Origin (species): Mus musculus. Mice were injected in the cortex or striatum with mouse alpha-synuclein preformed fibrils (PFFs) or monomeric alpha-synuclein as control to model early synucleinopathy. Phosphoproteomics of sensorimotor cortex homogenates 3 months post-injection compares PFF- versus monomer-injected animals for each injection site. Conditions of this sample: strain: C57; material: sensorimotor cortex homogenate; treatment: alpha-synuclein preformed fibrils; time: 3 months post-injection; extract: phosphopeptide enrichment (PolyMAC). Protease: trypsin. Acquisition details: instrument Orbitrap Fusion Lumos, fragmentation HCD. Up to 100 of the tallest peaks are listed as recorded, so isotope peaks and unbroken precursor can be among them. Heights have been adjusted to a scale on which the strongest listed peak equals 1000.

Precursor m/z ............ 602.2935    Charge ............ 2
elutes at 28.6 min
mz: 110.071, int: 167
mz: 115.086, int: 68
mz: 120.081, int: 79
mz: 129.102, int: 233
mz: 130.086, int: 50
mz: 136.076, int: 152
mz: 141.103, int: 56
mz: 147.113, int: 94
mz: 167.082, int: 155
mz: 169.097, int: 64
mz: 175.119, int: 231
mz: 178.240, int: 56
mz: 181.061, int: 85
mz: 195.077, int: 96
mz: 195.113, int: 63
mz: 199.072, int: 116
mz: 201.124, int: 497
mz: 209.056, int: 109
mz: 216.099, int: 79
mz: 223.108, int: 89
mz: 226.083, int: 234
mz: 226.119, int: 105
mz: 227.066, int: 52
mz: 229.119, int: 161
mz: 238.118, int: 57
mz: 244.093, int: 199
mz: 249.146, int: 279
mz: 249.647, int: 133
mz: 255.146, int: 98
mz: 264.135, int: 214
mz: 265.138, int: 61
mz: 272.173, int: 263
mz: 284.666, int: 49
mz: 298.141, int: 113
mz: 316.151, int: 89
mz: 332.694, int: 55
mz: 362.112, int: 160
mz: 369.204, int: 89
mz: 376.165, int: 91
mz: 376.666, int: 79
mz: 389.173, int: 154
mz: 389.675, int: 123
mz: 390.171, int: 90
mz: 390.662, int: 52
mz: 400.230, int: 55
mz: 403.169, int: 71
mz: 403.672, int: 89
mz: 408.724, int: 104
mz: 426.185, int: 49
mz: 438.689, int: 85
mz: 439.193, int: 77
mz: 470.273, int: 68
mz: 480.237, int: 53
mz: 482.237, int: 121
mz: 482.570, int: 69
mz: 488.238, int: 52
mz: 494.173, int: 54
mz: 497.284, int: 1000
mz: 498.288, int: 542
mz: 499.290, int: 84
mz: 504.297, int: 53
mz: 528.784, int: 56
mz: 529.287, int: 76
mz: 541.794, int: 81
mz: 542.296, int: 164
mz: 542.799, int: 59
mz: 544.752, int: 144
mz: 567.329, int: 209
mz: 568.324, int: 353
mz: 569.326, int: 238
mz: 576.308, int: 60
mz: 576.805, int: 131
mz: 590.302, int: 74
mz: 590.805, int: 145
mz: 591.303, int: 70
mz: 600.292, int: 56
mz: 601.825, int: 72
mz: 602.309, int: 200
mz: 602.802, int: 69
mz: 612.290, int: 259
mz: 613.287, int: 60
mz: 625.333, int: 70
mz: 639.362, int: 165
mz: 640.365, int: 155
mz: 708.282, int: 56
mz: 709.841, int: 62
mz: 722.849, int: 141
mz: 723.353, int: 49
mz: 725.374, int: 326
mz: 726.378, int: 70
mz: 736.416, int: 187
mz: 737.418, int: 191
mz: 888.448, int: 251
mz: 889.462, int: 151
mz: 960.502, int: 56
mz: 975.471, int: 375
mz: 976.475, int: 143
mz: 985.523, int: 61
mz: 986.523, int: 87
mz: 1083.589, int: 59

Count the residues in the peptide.
10 residues long.

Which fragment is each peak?
110.071: imm H
136.076: imm Y
175.119: y1
201.124: a2
229.119: b2
298.141: b3-H2O
316.151: b3
369.204: y3
480.237: y4-NH3
488.238: y8²⁺
612.290: y5
613.287: y5 13C
725.374: y6
726.378: y6 13C
888.448: y7
975.471: y8
976.475: y8 13C

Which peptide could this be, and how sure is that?
DLSYLDQGHR (secure)